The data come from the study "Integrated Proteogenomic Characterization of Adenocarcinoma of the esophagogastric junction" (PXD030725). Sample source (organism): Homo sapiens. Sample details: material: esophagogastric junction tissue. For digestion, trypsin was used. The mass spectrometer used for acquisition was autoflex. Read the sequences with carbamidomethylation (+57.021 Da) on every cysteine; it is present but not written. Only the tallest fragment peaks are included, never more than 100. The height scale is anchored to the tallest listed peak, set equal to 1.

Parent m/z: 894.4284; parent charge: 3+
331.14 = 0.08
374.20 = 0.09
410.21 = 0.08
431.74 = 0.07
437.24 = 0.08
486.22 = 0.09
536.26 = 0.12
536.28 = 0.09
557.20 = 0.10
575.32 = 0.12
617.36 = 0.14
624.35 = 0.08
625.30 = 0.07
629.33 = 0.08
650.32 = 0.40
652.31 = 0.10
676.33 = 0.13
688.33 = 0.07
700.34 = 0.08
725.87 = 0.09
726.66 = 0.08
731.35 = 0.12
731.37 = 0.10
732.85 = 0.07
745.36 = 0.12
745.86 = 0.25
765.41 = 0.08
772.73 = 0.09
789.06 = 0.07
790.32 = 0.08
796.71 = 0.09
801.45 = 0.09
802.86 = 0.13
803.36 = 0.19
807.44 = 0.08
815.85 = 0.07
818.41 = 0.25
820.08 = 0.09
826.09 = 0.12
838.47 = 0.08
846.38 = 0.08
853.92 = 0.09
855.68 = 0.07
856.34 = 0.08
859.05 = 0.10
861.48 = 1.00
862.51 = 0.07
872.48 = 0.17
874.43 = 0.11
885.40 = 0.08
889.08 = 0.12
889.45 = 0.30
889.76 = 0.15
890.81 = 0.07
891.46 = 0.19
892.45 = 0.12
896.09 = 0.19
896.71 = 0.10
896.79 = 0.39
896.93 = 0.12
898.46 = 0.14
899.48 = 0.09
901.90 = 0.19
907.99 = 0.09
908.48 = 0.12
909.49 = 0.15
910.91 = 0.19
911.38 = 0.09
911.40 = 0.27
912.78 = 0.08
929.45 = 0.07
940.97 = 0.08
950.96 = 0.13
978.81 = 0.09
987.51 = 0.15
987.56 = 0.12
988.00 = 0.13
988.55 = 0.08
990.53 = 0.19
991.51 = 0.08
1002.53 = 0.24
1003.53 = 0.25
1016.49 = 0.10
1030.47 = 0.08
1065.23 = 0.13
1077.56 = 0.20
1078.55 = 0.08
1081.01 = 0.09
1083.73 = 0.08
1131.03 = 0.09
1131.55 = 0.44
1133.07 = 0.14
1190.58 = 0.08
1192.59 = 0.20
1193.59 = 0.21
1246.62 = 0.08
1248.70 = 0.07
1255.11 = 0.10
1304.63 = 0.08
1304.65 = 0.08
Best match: GHLDVQPAALEDGWDSEPFTLVER
Confidence: very strong, 99%
Molecular formula: C119H177N31O40
Calculated mass: 2680.2769 Da
Precursor error: -5.0 ppm
Explained intensity: 38%
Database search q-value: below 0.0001
Source protein: Cytosolic non-specific dipeptidase (CNDP2, Q96KP4)
Taxon: Homo sapiens
Precursor neutral mass: 2680.263 Da
Annotated peaks:
374.20 → b7²⁺
617.36 → y5
650.32 → b6
652.31 → b13²⁺
745.36 → b14²⁺
802.86 → b15²⁺
803.36 → b15²⁺ 13C
818.41 → b8
846.38 → b16²⁺
861.48 → y7
889.45 → b9
896.93 → y15²⁺
901.90 → b17-H2O²⁺
910.91 → b17²⁺
911.40 → b17²⁺ 13C
990.53 → y8
1002.53 → b10
1003.53 → b10 13C
1016.49 → y18²⁺
1077.56 → y9
1131.03 → b21-H2O²⁺
1192.59 → y10
1193.59 → y10 13C
1246.62 → b12